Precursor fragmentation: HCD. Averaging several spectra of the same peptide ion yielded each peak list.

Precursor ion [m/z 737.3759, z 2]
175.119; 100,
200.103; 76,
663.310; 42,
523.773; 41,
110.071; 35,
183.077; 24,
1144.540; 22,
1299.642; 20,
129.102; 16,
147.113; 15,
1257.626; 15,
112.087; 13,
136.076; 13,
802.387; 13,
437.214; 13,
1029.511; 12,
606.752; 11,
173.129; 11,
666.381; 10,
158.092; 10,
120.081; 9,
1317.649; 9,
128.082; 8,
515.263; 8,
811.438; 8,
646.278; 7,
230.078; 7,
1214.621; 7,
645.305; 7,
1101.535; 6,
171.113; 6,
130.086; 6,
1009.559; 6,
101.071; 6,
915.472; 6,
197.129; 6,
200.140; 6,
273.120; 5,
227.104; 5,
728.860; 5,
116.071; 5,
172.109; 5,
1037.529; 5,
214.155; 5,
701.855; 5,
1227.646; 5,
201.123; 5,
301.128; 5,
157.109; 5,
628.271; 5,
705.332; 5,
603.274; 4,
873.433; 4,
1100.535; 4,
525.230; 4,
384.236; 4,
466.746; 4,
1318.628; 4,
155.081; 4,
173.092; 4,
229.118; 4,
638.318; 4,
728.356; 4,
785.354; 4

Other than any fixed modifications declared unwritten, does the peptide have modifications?
Yes, namely deamidation on N4.

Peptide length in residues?
12 residues.

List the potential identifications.
AQIN(deam)NIRPEFDR
Confidence: firm, 99%

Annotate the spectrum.
immonium Q = 101.07, immonium R-NH3 = 112.09, immonium F = 120.08, y1-H2O = 157.11, y1-NH3 = 158.09, a2 = 172.11, y1 = 175.12, b2-NH3 = 183.08, b2 = 200.10, int IN(deam)-CO = 201.12, int PE = 227.10, int IN(deam) = 229.12, int N(deam)N = 230.08, y2-NH3 = 273.12, int NIR = 384.24, y3 = 437.21, y7^2 = 466.75, y8-NH3^2 = 515.26, y8^2 = 523.77, b5-NH3 = 525.23, b6-NH3 = 638.32, y5-H2O = 645.31, y5-NH3 = 646.28, y5 = 663.31, y11^2 = 701.86, p-NH3^2 = 728.86, y6-NH3 = 802.39, b7 = 811.44, y7-NH3 = 915.47, y8-NH3 = 1029.51, b9 = 1037.53, y9-NH3 = 1144.54, y10-NH3 = 1257.63, b11 = 1299.64

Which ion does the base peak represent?
The peak at m/z 175.119 is the ion y1, which here means the last residue (R), charge 1+.